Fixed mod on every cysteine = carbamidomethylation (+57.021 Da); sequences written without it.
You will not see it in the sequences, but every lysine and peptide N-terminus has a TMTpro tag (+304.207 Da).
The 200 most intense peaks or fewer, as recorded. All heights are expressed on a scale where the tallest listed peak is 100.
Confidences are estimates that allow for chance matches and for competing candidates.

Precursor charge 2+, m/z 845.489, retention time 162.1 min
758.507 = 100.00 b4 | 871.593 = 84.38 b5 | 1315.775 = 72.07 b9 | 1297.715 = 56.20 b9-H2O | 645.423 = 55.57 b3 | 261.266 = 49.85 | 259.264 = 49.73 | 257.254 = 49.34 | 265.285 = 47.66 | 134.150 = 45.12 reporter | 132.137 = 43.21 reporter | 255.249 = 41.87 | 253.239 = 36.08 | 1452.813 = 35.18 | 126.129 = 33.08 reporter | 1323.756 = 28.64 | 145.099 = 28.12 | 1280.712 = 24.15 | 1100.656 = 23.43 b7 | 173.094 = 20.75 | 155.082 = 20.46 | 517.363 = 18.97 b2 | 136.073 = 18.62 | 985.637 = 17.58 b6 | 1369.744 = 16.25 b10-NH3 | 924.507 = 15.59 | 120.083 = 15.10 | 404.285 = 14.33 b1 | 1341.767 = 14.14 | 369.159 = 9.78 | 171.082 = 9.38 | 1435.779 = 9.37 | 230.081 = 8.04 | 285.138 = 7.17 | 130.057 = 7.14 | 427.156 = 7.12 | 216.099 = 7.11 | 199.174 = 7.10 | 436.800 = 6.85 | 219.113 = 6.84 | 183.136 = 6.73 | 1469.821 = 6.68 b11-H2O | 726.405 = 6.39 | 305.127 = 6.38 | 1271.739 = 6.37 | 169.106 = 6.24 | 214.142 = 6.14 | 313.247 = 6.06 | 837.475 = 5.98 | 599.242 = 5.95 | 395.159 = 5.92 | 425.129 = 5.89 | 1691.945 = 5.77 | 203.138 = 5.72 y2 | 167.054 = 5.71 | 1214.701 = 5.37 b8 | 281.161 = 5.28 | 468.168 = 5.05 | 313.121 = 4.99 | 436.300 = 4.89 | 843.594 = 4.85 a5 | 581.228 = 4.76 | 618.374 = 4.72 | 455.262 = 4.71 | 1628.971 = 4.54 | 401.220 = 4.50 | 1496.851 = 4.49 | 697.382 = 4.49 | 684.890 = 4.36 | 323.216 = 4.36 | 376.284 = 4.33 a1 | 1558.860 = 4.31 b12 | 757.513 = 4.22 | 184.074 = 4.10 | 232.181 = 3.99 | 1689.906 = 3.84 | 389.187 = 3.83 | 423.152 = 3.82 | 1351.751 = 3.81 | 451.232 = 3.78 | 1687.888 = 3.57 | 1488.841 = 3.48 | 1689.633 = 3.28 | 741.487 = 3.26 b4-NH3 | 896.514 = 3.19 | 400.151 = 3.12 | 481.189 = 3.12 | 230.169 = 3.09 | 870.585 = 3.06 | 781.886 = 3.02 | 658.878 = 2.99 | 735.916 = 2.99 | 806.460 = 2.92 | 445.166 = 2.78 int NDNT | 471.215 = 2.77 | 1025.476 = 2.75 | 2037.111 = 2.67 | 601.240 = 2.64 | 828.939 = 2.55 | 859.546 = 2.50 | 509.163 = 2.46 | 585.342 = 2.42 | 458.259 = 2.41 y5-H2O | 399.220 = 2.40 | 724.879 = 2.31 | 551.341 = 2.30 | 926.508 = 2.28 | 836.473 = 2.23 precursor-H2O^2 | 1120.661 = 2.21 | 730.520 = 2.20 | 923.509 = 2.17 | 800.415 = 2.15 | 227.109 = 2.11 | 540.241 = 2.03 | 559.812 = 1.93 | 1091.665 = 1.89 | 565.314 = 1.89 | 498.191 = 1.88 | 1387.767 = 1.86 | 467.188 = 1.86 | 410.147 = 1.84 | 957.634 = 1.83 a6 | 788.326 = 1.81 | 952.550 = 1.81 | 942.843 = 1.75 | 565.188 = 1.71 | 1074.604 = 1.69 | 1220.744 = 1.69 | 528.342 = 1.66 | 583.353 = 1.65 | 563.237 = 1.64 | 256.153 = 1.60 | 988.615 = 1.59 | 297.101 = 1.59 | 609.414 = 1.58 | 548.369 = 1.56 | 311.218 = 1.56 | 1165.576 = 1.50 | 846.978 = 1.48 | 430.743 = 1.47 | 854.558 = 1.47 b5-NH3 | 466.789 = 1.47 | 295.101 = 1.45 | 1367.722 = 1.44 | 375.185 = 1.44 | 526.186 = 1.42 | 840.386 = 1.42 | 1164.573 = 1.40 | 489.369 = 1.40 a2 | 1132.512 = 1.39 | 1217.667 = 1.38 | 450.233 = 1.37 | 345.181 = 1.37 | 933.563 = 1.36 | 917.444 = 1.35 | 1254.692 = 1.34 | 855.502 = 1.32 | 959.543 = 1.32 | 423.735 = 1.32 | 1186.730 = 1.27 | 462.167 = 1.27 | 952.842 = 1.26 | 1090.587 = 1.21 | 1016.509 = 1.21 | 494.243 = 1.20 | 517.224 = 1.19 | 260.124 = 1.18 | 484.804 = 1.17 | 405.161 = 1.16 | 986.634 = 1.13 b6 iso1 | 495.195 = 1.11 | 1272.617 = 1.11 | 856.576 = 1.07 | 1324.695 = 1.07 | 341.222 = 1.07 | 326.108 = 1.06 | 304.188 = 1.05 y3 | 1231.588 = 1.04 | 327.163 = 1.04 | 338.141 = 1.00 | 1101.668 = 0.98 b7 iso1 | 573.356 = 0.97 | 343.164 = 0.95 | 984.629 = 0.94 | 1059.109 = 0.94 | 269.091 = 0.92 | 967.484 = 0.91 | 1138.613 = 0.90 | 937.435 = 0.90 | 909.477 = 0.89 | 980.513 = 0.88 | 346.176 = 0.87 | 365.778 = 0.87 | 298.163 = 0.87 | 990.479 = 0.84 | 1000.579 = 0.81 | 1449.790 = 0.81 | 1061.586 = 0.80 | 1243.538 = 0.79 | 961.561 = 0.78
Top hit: VLQLINDNTATAL
Confidence: near certain, 99%
Competing matches: none
Modifications: only the fixed ones | Molecular formula: C68[13C]7H129N17[15N]2O24 | Monoisotopic mass: 1688.9633 Da | Cleavages seen: 12 of 12 | Neutral mass: 1688.963 Da | Residues whose order the peaks leave open: none

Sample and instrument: The sample was prepared from Cricetulus griseus. Sample details: run type: fraction series; strain: CHO-K1 GS; material: cells; extract: tryptic peptides, high pH reversed-phase fraction; fraction: fraction 3. For digestion, trypsin was used. The instrument was timsTOF Pro.